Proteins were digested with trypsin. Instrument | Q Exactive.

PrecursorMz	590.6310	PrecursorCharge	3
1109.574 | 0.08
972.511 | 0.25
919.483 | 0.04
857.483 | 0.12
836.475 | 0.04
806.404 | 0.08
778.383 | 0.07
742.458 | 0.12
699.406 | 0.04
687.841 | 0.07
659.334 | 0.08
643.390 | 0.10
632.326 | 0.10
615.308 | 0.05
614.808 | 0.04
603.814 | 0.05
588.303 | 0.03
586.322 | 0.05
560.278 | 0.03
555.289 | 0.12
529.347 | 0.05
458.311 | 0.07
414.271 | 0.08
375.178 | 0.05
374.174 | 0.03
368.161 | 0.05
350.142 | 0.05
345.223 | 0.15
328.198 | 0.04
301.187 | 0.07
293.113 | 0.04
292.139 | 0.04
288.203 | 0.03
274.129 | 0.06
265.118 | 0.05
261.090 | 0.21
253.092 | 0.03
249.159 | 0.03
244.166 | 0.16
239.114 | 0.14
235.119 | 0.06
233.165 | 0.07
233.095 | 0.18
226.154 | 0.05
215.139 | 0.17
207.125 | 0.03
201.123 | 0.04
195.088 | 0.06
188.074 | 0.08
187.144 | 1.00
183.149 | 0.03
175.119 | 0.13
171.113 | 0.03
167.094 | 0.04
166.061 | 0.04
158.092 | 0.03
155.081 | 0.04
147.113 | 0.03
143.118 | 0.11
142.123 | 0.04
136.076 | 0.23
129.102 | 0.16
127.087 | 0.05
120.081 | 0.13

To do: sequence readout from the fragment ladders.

The neutral mass of the precursor (m/z 590.6310, 3+) is 1768.871 Da.

Starting from water plus a proton (19.018), the y series reads from the C-terminus:
y1 175.119: +156.101 = R
y2 288.203: +113.084 = L/I
y3 345.223: +57.020 = G
y4 458.311: +113.088 = L/I
y5 529.347: +71.036 = A
y6 643.390: +114.043 = N
y7 742.458: +99.068 = V
y8 857.483: +115.025 = D
y9 972.511: +115.028 = D
y10 1109.574: +137.063 = H
Difference between MH+ and the last y ion: 660.30 = a gap (residues unknown)

Result: <660.30>HDDVNALGLR, incomplete where a mass is shown. L is written for L/I.

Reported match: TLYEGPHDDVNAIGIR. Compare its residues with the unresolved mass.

The gap of 660.30 is TLYEGP, calculated 660.312.
The peptide's calculated mass is 1768.874 Da.

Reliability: high
Peaks accounted for:
175.119 y1+
288.203 y2+
345.223 y3+
458.311 y4+
529.347 y5+
643.390 y6+
742.458 y7+
857.483 y8+
972.511 y9+
1109.574 y10+
555.289 y10++
603.814 y11++
632.326 y12++
778.383 y14++
215.139 b2+
158.092 y1-NH3+
328.198 y3-NH3+
687.841 y13-H2O++
187.144 a2+
127.087 GP-CO internal
143.118 IG-CO internal
155.081 GP internal
171.113 IG internal
207.125 PH-CO internal
235.119 PH internal
253.092 HD internal
265.118 YE-CO internal
292.139 GPH internal
293.113 YE internal
136.076 imm Y